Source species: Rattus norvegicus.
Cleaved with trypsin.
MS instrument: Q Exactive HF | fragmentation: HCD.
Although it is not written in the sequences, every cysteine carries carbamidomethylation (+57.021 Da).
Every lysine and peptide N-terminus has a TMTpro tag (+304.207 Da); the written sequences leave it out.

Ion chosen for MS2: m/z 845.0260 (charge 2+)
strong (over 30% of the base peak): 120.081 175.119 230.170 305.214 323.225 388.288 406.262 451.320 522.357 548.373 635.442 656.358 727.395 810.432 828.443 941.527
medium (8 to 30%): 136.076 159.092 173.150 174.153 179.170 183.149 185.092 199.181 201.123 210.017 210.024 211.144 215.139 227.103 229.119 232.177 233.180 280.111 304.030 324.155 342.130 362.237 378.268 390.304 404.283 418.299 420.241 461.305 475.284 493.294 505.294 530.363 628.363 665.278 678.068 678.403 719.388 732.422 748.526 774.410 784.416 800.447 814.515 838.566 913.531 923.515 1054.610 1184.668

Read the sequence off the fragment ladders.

Neutral mass 1688.037 Da (precursor m/z 845.0260, 2+).

y series, C-terminal end first, starting from the mass of water plus a proton (19.018):
y1 451.320: +432.302 = K(+304.21)
y2 522.357: +71.037 = A
y3 635.442: +113.085 = L/I
y4 748.526: +113.084 = L/I
Gap from the last y ion to MH+: 940.52 = a gap that this step does not resolve

b ions read from the N-terminal end; the starting point is a proton (1.007):
b1 406.262: +405.255 = T with the terminal +304.21
b2 493.294: +87.032 = S
b3 656.358: +163.064 = Y
b4 727.395: +71.037 = A
b5 828.443: +101.048 = T
b6 941.527: +113.084 = L/I
b7 1054.610: +113.083 = L/I
What is left from the last b ion to MH+ less water: 616.42 = a gap that this step does not resolve

TSYATIILAK, calculated mass 1688.037 Da, is the peptide that was matched. Caveat: nothing in these steps tells L from I.

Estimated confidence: 99%
Peak labels: y1 +K (451.320) | y2 +A (522.357) | y3 +L (635.442) | y4 +I (748.526) | b1 +T (406.262) | b2 +S (493.294) | b3 +Y (656.358) | b4 +A (727.395) | b5 +T (828.443) | b6 +I (941.527) | b7 +I (1054.610) | b2-H2O (475.284) | b5-H2O (810.432) | b6-H2O (923.515) | a1 (378.268) | a3 (628.363) | a5 (800.447) | a6 (913.531) | immonium Y (136.076) | cleaved tag (305.214)